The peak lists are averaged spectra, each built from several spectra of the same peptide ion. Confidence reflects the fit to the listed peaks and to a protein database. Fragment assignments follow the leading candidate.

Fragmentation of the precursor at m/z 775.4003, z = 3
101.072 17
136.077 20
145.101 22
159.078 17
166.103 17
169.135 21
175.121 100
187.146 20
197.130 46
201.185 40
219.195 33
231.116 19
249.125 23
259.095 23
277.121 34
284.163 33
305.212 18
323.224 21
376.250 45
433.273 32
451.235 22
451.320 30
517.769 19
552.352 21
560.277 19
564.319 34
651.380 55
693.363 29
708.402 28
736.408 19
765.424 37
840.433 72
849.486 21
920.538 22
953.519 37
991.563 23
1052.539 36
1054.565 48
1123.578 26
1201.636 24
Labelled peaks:
175.121	y1 +R
451.235	y3 +FE
564.319	y4 +L
693.363	y5 +E
840.433	y6 +F
953.519	y7 +L
1054.565	y8 +T
1201.636	y9 +F
376.250	b1 +(+304.21)-A
433.273	b2 +G
651.380	b4 +FA
708.402	b5 +G
765.424	b6 +G
1052.539	b9 +TAD
1123.578	b10 +A
552.352	a3
159.078	internal-GT
231.116	internal-FT-H2O
249.125	internal-FT
277.121	internal-FE
305.212	whole tag
Matches:
1) (+304.21)-AGFAGGTADAFTLFELFER (confident)
Modified residues: an iTRAQ 8-plex tag on the N-terminus | Chemical formula: C101[13C]7H158N25[15N]O31 | Calculated mass: 2323.1792 Da | Matched intensity: 62% | Bonds covered: 14 of 18 | Taxon: Escherichia coli

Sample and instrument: The sample analysed here came from Escherichia coli. Tandem mass spectra were obtained by HCD.